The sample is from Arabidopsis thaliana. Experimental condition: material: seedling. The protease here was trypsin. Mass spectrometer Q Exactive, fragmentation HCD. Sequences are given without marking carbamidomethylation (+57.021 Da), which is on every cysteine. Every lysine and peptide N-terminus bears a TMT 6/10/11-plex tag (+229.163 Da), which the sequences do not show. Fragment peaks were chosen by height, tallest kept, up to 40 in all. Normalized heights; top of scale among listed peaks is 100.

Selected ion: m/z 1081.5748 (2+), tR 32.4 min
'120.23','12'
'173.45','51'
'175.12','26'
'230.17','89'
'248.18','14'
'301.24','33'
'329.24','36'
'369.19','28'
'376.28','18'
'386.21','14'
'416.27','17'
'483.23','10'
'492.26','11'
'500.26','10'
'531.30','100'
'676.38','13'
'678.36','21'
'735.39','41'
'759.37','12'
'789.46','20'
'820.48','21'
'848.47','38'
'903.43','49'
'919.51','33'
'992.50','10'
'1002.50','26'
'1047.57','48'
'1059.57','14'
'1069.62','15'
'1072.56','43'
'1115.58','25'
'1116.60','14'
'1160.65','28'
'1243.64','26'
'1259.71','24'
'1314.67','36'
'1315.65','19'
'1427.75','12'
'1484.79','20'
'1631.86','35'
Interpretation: VSDFGLAQLVGSSATNPNR, probability 0.99
Chemical formula: C90[13C]4H153N26[15N]O31; Calculated mass: 2161.1330 Da; Matched intensity: 81%; Backbone bonds with an ion: 14 of 18
Fragment annotation:
'120.23','12' (unknown)
'173.45','51' (unknown)
'175.12','26' (y1)
'230.17','89' (tag ion)
'248.18','14' (unknown)
'301.24','33' (a1)
'329.24','36' (b1)
'369.19','28' (y3-NH3)
'376.28','18' (unknown)
'386.21','14' (y3)
'416.27','17' (b2)
'483.23','10' (y4-NH3)
'492.26','11' (unknown)
'500.26','10' (y4)
'531.30','100' (b3)
'676.38','13' (unknown)
'678.36','21' (b4)
'735.39','41' (b5)
'759.37','12' (y7)
'789.46','20' (unknown)
'820.48','21' (a6)
'848.47','38' (b6)
'903.43','49' (y9)
'919.51','33' (b7)
'992.50','10' (unknown)
'1002.50','26' (y10)
'1047.57','48' (b8)
'1059.57','14' (unknown)
'1069.62','15' (unknown)
'1072.56','43' (p-H2O^2)
'1115.58','25' (y11)
'1116.60','14' (unknown)
'1160.65','28' (b9)
'1243.64','26' (y12)
'1259.71','24' (b10)
'1314.67','36' (y13)
'1315.65','19' (unknown)
'1427.75','12' (y14)
'1484.79','20' (y15)
'1631.86','35' (y16)